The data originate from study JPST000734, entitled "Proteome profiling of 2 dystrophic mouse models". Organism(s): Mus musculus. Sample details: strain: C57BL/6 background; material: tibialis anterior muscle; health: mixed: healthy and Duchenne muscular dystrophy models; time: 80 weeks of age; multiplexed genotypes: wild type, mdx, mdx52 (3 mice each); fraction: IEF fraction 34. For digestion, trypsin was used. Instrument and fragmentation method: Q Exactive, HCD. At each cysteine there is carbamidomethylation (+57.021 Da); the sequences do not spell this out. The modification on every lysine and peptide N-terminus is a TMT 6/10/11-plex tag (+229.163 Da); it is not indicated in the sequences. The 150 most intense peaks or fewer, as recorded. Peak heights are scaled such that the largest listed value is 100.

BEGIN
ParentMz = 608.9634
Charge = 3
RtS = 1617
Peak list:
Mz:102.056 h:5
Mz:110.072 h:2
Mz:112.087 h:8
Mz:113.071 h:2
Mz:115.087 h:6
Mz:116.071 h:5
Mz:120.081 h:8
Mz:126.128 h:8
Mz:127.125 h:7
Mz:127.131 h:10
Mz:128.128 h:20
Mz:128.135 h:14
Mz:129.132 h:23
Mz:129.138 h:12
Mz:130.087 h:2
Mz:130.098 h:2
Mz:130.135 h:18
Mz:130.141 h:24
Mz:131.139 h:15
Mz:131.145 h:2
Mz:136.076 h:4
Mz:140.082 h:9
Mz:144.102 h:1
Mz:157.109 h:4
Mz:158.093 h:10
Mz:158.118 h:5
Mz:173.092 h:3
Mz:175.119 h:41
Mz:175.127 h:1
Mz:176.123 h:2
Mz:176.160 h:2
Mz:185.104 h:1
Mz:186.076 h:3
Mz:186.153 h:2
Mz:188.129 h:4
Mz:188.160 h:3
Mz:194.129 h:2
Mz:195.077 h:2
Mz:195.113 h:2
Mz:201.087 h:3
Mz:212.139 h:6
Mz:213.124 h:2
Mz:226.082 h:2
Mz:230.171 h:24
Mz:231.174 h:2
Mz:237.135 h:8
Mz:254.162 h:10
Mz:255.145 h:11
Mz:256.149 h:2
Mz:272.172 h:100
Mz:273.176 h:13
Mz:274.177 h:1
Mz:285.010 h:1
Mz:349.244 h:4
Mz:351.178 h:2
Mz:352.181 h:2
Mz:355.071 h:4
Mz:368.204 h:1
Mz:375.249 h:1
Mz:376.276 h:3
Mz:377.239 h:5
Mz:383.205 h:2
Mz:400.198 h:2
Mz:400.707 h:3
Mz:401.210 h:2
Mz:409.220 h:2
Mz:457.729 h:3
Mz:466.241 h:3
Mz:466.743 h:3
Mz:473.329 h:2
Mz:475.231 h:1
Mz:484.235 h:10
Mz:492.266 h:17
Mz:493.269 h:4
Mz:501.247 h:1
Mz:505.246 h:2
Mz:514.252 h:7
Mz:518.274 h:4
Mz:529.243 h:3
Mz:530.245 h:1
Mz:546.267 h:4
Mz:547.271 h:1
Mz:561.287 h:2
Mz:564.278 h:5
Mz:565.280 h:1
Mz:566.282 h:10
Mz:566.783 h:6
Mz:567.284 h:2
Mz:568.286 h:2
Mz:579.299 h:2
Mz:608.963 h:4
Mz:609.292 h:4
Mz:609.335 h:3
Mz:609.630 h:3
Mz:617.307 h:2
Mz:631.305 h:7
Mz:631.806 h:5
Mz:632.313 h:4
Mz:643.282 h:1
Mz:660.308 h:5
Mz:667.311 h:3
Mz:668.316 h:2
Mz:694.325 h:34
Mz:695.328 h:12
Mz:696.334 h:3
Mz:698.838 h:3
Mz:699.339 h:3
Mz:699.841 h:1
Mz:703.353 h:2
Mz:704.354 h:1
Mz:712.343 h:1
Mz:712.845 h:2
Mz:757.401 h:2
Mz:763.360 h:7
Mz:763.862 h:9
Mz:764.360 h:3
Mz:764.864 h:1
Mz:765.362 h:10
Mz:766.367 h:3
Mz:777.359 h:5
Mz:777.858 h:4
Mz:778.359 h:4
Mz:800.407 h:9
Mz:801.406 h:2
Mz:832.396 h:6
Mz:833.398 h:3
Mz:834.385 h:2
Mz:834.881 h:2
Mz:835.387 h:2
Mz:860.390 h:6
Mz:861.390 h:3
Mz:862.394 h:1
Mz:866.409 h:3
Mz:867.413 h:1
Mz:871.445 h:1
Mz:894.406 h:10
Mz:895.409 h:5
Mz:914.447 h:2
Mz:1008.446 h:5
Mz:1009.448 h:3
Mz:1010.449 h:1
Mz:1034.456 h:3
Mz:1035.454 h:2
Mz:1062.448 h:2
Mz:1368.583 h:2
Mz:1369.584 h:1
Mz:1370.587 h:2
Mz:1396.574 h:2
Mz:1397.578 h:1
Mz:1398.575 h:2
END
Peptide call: FDSDAENPRYEPR
P(correct): 0.99
Not ruled out: none
PTMs: only the fixed ones; Calculated mass: 1823.8641 Da; Cleavages seen: 10 of 12; Observed mass: 1823.868 Da; Order not shown by the fragments: P8-R9, Y10-E11
Fragment matches: 102.056 Imm-E; 112.087 Imm-R-NH3; 120.081 Imm-F; 126.128 reporter ion; 127.125 reporter ion; 127.131 reporter ion; 128.128 reporter ion; 128.135 reporter ion; 129.132 reporter ion; 129.138 reporter ion; 130.135 reporter ion; 130.141 reporter ion; 131.139 reporter ion; 131.145 reporter ion; 136.076 Imm-Y; 157.109 y1-H2O; 158.093 y1-NH3; 173.092 internal AE-CO; 175.119 y1; 176.123 y1 iso1; 201.087 internal AE; 230.171 tag ion; 231.174 tag ion iso1; 254.162 y2-H2O; 255.145 y2-NH3; 256.149 y2-NH3 iso1; 272.172 y2; 273.176 y2 iso1; 274.177 y2 iso2; 349.244 a1; 368.204 internal NPR; 377.239 b1; 383.205 y3-H2O; 400.707 y6-NH3 2+; 401.210 y6-NH3 2+ iso1; 409.220 y6 2+; 457.729 y7-NH3 2+; 466.241 y7 2+; 466.743 y7 2+ iso1; 492.266 b2; 493.269 b2 iso1; 546.267 y4-H2O; 547.271 y4-H2O iso1; 561.287 b3-H2O; 564.278 y4; 565.280 y4 iso1; 566.282 y9 2+; 566.783 y9 2+ iso1; 567.284 y9 2+ iso2; 579.299 b3; 608.963 precursor 3+; 609.292 precursor 3+ iso1; 609.630 precursor 3+ iso2; 631.305 b9 2+; 631.806 b9 2+ iso1; 632.313 b9 2+ iso2; 667.311 y11 2+; 694.325 b4; 695.328 b4 iso1; 696.334 b4 iso2; 703.353 y5-NH3; 704.354 y5-NH3 iso1; 765.362 b5; 766.367 b5 iso1; 777.359 b11 2+; 777.858 b11 2+ iso1; 778.359 b11 2+ iso2; 800.407 y6-NH3; 801.406 y6-NH3 iso1; 866.409 a6; 867.413 a6 iso1; 894.406 b6; 895.409 b6 iso1; 914.447 y7-NH3; 1008.446 b7; 1009.448 b7 iso1; 1010.449 b7 iso2